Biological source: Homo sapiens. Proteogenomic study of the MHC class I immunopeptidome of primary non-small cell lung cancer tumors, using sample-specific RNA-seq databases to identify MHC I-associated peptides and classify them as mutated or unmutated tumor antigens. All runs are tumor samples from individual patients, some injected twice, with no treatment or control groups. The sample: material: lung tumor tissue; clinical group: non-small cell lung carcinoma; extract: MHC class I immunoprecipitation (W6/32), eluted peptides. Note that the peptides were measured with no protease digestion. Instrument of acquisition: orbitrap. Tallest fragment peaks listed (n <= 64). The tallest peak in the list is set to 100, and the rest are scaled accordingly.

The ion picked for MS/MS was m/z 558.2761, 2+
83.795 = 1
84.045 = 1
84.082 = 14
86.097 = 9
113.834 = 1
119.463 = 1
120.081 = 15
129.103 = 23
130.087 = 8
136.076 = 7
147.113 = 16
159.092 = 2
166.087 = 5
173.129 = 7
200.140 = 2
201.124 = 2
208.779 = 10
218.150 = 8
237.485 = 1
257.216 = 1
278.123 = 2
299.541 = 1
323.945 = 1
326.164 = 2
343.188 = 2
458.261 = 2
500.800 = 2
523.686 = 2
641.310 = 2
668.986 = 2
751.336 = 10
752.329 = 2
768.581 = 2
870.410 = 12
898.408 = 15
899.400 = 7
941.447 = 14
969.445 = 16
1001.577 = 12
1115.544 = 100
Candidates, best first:
- WRYMGGFAK | almost certain, 99%
Mass error: -0.5 ppm
Matched intensity: 78%
Backbone bonds with an ion: 4 of 8
Precursor neutral mass: 1114.538 Da
Order taken from the database: W1-R2, Y3-G6
Labelled peaks: 1115.544 -> p, 129.103 -> y(1)-H2O, 147.113 -> y(1), 969.445 -> b(8), 120.081 -> imm F, 898.408 -> b(7), 84.082 -> imm K-NH3, 941.447 -> a(8), 870.410 -> a(7), 751.336 -> b(6), 130.087 -> y(1)-NH3, 218.150 -> y(2), 136.076 -> imm Y, 201.124 -> y(2)-NH3, 343.188 -> b(2), 326.164 -> b(2)-NH3, 200.140 -> y(2)-H2O, 159.092 -> imm W